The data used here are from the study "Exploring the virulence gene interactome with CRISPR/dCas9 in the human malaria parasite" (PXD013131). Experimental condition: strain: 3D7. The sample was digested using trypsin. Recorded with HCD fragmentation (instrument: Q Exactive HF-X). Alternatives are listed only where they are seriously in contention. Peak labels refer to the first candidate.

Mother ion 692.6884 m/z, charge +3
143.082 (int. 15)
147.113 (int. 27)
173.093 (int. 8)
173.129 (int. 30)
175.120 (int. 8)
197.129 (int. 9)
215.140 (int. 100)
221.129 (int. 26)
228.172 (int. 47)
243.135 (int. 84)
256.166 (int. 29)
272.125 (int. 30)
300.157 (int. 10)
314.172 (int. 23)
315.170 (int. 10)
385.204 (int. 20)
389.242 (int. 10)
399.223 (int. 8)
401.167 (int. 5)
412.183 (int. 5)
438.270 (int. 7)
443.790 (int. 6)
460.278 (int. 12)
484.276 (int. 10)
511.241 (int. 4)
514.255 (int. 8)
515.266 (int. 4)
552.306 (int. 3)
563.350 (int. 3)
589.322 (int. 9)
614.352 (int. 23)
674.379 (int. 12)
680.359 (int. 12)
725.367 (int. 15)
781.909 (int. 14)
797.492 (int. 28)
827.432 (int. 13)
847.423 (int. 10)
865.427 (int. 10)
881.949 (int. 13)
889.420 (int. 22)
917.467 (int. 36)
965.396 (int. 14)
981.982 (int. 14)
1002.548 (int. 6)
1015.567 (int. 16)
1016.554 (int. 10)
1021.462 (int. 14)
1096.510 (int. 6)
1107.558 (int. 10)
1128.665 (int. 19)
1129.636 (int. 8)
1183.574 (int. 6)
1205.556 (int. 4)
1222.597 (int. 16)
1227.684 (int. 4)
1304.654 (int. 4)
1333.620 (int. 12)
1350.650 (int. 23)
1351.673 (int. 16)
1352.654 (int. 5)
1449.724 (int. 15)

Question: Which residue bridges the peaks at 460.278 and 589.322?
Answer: Spacing 129.044 -> glutamate (E), residue mass 129.043.

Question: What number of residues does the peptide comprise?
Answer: A total of 18 residues.

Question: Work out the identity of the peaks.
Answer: 147.113: y1 | 389.242: y3 | 460.278: y4 | 589.322: y5 | 865.427: y7 | 1222.597: y10 | 1350.650: y11 | 1449.724: y12 | 725.367: y12(2+) | 781.909: y13(2+) | 881.949: y15(2+) | 917.467: y16(2+) | 981.982: y17(2+) | 243.135: b2 | 314.172: b3 | 514.255: b5 | 847.423: y7-H2O | 1333.620: y11-NH3 | 215.140: a2 | 143.082: int AA | 272.125: int EAA | 401.167: int EAAE

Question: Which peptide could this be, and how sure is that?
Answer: IEAAELVQDNKFEEALEK - very strong